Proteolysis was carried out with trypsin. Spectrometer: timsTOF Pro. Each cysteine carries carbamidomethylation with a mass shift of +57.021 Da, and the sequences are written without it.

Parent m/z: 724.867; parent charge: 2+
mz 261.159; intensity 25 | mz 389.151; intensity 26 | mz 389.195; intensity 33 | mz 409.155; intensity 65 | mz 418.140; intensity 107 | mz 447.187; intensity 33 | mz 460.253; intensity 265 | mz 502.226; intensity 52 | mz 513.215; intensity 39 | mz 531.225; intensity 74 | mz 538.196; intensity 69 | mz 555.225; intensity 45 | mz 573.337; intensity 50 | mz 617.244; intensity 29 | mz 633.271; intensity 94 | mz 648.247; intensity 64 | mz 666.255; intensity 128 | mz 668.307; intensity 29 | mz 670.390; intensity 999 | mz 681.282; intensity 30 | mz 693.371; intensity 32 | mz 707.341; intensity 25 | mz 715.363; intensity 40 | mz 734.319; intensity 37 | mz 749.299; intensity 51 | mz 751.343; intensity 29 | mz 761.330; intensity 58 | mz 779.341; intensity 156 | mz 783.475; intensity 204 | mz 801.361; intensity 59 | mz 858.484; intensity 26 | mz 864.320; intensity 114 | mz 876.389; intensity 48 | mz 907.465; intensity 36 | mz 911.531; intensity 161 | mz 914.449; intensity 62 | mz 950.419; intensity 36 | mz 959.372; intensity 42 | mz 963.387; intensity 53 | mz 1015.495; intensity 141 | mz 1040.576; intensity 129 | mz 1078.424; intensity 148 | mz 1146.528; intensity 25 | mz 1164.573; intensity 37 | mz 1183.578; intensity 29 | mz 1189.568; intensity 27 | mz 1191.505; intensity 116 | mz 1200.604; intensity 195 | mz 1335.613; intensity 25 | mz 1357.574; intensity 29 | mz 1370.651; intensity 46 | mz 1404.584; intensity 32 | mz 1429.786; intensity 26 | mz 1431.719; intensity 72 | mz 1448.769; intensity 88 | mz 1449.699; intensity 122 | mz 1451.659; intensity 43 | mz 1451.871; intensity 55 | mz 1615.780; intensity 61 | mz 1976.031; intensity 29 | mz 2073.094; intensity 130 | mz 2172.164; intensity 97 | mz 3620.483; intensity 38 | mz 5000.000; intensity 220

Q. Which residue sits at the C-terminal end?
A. The residue is arginine (R).

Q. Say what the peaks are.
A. 460.253 = y(4)+, 573.337 = y(5)+, 670.390 = y(6)+, 783.475 = y(7)+, 911.531 = y(8)+, 1040.576 = y(9)+, 1200.604 = y(10)+, 409.155 = b(3)+, 538.196 = b(4)+, 666.255 = b(5)+, 779.341 = b(6)+, 876.389 = b(7)+, 1183.578 = y(10)-NH3+, 648.247 = b(5)-H2O+, 761.330 = b(6)-H2O+, 751.343 = a(6)+, 418.140 = CEQ internal, 531.225 = CEQL internal

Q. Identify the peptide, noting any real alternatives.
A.
* TFCEQLPIPTSR [confident, 99%]

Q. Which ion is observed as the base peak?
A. The peak at m/z 670.390 comes from y(6)+, that is, the last 6 residues (PIPTSR), charge 1+.

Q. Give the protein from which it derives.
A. Protein kinase domain-containing protein (EDS130_LOCUS2427, A0A813PGG2, Adineta ricciae), residues 404 to 415; it is shared, with other genes numbering 1.

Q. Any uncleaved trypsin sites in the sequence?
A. Zero.

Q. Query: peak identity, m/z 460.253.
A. m/z 460.253 corresponds to y(4)+, i.e. the last 4 residues (PTSR), charge 1+.